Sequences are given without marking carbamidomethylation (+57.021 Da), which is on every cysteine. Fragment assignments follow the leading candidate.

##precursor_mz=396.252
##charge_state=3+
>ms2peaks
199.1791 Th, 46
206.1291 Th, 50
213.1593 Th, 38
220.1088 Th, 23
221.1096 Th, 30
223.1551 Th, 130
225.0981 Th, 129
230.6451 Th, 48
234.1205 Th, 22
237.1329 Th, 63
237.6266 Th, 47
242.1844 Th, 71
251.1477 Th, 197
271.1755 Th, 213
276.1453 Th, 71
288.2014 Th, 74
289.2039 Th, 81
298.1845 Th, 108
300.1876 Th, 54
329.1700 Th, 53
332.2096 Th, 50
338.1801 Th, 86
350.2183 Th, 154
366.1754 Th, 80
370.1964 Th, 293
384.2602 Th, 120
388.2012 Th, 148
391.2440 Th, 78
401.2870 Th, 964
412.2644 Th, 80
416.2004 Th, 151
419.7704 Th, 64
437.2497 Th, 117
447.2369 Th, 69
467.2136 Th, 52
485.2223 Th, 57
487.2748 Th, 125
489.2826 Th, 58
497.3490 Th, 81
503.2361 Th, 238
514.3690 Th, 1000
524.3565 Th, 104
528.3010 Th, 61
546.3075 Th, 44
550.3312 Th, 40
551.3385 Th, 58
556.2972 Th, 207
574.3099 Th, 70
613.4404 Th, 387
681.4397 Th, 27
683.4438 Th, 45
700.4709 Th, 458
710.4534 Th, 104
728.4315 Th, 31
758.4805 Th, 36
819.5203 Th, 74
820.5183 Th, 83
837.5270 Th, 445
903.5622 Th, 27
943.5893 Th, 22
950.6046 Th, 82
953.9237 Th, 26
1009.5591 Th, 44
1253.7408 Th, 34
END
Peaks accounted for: 288.2014 y2, 401.2870 y3, 514.3690 y4, 613.4404 y5, 700.4709 y6, 837.5270 y7, 950.6046 y8, 237.1329 b2, 350.2183 b3, 487.2748 b4, 574.3099 b5, 271.1755 y2-17, 384.2602 y3-17, 497.3490 y4-17, 683.4438 y6-17, 819.5203 y7-18, 332.2096 b3-18, 556.2972 b5-18, 213.1593 internal VI, 223.1551 internal HI-28, 225.0981 internal HS, 251.1477 internal HI, 338.1801 internal IHS, 437.2497 internal IHSV
Peptide candidates:
#1 VHIHSVIILR [firm, 99%]
PTMs: none; Molecular formula: C55H95N17O12; Calculated mass: 1185.7346 Da; Intensity explained: 65%; Bonds covered: 7 of 9; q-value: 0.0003; Measured neutral mass: 1185.734 Da; Termini: one end was not made by the enzyme; Stretches of unproven order: V1-H2, L9-R10

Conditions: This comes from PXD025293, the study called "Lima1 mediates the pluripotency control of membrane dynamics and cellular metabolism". The material is from Mus musculus. Sample conditions: treatment: proximity-dependent biotinylation of Lima1 interactors; extract: anti-biotin antibody enrichment of biotinylated peptides. Protein cleavage by trypsin. Spectrometer: timsTOF Pro. Note that fragments of known charge are reported as if singly charged.